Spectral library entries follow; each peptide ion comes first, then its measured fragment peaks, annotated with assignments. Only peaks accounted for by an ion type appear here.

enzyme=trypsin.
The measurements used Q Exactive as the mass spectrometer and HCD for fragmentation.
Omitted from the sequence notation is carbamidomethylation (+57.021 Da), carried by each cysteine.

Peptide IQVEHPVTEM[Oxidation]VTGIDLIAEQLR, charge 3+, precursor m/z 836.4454
175.1191 = 15 [y1+]
201.1234 = 14 [internal VT]
225.1232 = 6 [b2-NH3+]
229.1185 = 12 [internal VE]
242.1500 = 29 [b2+]
286.1403 = 7 [internal GID]
288.2032 = 9 [y2+]
387.1878 = 18 [internal TGID]
416.2619 = 17 [y3+]
442.2296 = 15 [internal IAEQ]
517.2714 = 10 [b9++]
545.3049 = 38 [y4+]
581.7803 = 6 [b10-H2O++]
590.7877 = 43 [b10++]
607.3207 = 16 [b5+]
616.3421 = 100 [y5+]
640.3156 = 9 [b11++]
673.3272 = 9 [internal PVTEM[Oxidation]V]
681.8401 = 11 [b12-H2O++]
690.8455 = 23 [b12++]
710.3518 = 13 [b13-H2O++]
719.3571 = 20 [b13++]
729.4261 = 76 [y6+]
803.4442 = 15 [b7+]
833.4109 = 19 [b15++]
842.5107 = 39 [y7+]
904.4908 = 7 [b8+]
957.5370 = 95 [y8+]
1070.6221 = 17 [y9+]
1127.6416 = 65 [y10+]
1180.5675 = 26 [b10+]
1228.6923 = 40 [y11+]
1279.6346 = 25 [b11+]
1327.7683 = 7 [y12+]
1380.6724 = 6 [b12+]
1437.7051 = 12 [b13+]
ID confidence: 0.99